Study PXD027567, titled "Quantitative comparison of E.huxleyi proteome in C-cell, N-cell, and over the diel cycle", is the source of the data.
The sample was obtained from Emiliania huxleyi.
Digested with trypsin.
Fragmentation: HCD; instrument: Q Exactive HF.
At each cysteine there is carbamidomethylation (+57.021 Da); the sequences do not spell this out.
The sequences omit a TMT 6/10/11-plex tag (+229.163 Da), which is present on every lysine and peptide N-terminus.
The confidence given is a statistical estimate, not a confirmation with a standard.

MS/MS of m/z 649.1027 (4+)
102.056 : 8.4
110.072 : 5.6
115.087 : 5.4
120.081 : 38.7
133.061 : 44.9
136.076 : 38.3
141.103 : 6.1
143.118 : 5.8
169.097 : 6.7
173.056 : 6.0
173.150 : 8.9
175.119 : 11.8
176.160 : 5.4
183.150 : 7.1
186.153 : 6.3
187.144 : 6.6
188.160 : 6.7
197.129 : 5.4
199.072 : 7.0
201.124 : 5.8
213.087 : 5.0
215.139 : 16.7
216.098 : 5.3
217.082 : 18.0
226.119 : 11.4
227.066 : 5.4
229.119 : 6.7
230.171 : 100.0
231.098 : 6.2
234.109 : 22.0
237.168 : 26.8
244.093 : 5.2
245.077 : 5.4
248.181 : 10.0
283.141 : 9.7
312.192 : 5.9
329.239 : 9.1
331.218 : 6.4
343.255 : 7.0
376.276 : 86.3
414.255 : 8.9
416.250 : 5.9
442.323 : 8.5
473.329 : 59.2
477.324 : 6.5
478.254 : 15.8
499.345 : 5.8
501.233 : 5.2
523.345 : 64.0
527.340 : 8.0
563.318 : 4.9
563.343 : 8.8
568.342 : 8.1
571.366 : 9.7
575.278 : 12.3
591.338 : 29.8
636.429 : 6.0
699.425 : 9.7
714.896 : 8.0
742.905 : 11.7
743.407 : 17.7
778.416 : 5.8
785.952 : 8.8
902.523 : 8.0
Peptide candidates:
* TM[Oxidation]IPLTPQGIETEGDEIFK, probability 0.90
Matched intensity: 43% | Backbone bonds with an ion: 7 of 18 | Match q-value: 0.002 | Species: Emiliania huxleyi | Residues whose order the peaks leave open: P4-T6, P7-E16
Peaks accounted for: y1 (376.276), y2 (523.345), y3 (636.429), b1 (331.218), b2 (478.254), b3 (591.338), b6 (902.523), b2-CH4SO (414.255), b3-CH4SO (527.340), a3 (563.343), internal-PQG (283.141), internal-PLT (312.192), Imm-E (102.056), Imm-F (120.081), whole tag (230.171)